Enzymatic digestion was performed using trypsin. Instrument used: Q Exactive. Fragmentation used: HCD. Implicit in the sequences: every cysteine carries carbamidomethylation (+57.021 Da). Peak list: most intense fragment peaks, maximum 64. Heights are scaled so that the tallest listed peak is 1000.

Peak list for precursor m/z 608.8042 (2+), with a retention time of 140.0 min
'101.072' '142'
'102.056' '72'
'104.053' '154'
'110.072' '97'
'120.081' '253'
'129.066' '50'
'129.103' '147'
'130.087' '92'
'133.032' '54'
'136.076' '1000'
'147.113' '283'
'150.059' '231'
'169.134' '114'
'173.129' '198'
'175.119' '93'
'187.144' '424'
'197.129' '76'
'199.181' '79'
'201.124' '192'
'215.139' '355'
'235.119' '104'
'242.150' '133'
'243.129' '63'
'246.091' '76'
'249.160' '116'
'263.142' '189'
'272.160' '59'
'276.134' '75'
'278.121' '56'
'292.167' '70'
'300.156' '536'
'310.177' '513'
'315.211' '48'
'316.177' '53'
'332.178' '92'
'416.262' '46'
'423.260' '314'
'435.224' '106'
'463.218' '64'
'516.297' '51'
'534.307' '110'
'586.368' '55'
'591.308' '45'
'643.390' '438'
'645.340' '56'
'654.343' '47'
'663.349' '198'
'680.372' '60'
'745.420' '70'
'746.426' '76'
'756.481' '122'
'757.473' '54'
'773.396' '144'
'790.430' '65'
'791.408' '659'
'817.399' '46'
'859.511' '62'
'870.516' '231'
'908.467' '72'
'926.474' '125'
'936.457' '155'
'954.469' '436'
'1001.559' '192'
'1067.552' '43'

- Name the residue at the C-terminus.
  Methionine, i.e. M.

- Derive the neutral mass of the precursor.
  The expression (m/z − 1.00728) × 2 evaluates to 1215.594 Da.

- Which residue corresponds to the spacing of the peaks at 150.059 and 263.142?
  Difference 113.083, in line with leucine or isoleucine (L/I) (residue mass 113.084).

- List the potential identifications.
  HPVSLEQYLM [0.99]

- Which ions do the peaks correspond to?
    101.07 Q immonium
  102.06 E immonium
  104.05 M immonium
  110.07 H immonium
  136.08 Y immonium
  150.06 y1
  235.12 b2
  263.14 y2
  316.18 b3-H2O
  332.18 b6^2
  516.30 b5-H2O
  534.31 b5
  645.34 b6-H2O
  654.34 internal-PVSLEQ
  663.35 b6
  773.40 b7-H2O
  791.41 b7
  926.47 a8
  936.46 b8-H2O
  954.47 b8
  1067.55 b9

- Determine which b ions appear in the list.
  b2, b5, b6, b7, b8 and b9.

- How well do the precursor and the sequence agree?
  Error -1.6 ppm vs. calculated m/z 608.8052.

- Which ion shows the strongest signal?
  m/z 136.076: Y immonium, the immonium ion of tyrosine.